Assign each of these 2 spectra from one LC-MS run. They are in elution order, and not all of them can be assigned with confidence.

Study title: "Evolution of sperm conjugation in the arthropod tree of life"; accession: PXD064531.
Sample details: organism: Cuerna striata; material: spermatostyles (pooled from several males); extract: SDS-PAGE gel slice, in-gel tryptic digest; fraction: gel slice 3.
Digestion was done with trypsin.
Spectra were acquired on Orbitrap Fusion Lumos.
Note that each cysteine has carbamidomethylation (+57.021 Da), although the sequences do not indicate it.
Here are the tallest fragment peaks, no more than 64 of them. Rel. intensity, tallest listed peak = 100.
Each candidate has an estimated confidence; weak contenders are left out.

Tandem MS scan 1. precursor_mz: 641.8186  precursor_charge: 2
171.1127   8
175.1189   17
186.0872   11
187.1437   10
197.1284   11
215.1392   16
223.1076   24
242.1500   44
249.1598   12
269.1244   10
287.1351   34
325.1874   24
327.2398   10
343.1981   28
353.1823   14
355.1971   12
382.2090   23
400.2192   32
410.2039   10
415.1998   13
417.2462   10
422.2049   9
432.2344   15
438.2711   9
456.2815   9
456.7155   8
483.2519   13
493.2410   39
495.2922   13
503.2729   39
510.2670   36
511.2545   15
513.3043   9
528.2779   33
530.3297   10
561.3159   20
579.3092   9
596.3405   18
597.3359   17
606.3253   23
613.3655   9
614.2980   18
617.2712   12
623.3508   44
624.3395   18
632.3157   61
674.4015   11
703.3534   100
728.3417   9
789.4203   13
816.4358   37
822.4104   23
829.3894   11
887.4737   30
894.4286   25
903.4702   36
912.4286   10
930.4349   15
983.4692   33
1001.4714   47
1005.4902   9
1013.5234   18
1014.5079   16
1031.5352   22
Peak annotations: nothing assigned
Assignment: no peptide assigned
Precursor neutral mass: 1281.623 Da

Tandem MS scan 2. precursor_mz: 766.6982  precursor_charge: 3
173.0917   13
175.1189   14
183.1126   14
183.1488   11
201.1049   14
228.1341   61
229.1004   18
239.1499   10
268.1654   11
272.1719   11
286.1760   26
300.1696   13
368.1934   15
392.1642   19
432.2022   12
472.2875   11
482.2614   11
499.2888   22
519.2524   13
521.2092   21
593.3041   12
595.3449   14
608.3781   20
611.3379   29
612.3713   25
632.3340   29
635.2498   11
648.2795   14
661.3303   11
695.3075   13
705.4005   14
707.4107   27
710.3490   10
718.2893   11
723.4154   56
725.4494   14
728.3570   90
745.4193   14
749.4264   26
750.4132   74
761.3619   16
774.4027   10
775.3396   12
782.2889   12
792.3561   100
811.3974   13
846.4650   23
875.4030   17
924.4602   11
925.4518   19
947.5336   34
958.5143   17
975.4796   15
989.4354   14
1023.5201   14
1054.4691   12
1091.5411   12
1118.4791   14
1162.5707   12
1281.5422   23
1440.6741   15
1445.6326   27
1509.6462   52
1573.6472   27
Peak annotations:
ion	m/z
y6	695.3075
y7 +P	792.3561
y13	1573.6472
b2 +IN	228.1341
b5 +VTA	499.2888
b6 +L	612.3713
b7 +L	725.4494
y7-CH4SO	728.3570
y7-NH3	775.3396
y9-CH4SO	989.4354
y10-CH4SO	1118.4791
y11-CH4SO	1281.5422
b5-NH3	482.2614
b6-NH3	595.3449
int TAL-H2O	268.1654
int TAL	286.1760
int PMY	392.1642
int PMYE	521.2092
int PMYEN	635.2498
int PMYENM(ox)	782.2889
Assignment: INVTALLPMYENM(ox)PSENAM(ox)K (0.45); or INVTALLPM(ox)YENMPSENAM(ox)K (0.45)
Positional isomers that this scan does not fully resolve.
Precursor neutral mass: 2297.073 Da